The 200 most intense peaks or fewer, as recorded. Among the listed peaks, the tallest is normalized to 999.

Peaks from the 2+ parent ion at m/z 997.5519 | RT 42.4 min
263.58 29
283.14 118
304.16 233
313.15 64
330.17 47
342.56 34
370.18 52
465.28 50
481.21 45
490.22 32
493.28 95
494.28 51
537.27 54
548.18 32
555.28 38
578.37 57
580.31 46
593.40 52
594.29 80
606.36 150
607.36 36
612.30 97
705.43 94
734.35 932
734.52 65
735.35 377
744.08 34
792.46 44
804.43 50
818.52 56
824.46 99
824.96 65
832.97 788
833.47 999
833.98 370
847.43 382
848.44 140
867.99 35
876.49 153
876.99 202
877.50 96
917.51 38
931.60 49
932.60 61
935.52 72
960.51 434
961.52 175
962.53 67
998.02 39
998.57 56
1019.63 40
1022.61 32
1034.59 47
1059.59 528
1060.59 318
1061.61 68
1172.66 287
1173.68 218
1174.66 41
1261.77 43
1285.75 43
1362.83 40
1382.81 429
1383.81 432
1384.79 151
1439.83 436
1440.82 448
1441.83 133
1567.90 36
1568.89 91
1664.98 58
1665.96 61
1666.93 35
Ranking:
  ELSPQGPIIVLLPFADER, 0.99
Modifications: none; Monoisotopic mass: 1993.0884 Da; Error: +0.4 ppm; Protein: Response regulator (MXAN_4260, Q1D4I8); Species: Myxococcus xanthus
Assignments:
mz,ion
833.47,y(15) 2+ M+1
734.35,y(6)
832.97,y(15) 2+
1059.59,y(9)
1439.83,y(13)
960.51,y(8)
1383.81,y(12) M+1
1382.81,y(12)
847.43,y(7)
735.35,y(6) M+1
833.98,y(15) 2+ M+2
1060.59,y(9) M+1
1172.66,y(10)
304.16,y(2)
1173.68,y(10) M+1
876.99,y(16) 2+ M+1
961.52,y(8) M+1
876.49,y(16) 2+
606.36,int(PQGPII)
848.44,y(7) M+1
283.14,int(PQG)
824.46,y(15)-NH3 2+
612.30,b(6)
493.28,int(PQGPI)
594.29,b(6)-H2O
935.52,b(9)
962.53,y(8) M+2
824.96,y(15)-NH3 2+ M+1
313.15,int(SPQ)
537.27,b(5)-H2O
370.18,int(SPQG)
494.28,int(PQGPI) M+1
804.43,b(8)-H2O
1034.59,b(10)
330.17,b(3)
1285.75,y(11)
917.51,b(9)-H2O
555.28,b(5)
1567.90,y(14)

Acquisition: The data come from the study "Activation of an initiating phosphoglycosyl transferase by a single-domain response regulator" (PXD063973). This sample is of Myxococcus xanthus DK 1622 origin. The study asks how the phosphorylated single-domain response regulator EpsW activates exopolysaccharide biosynthesis in Myxococcus xanthus. It compares whole-cell proteomes of an epsW deletion mutant and wild type, and uses MiniTurbo proximity labelling (mTurbo-EpsW versus an sfGFP-mTurbo control) in wild type, difE and difD difG mutant backgrounds to find EpsW interaction partners. The proteins underwent trypsin digestion. Setup: Orbitrap Exploris 480, HCD.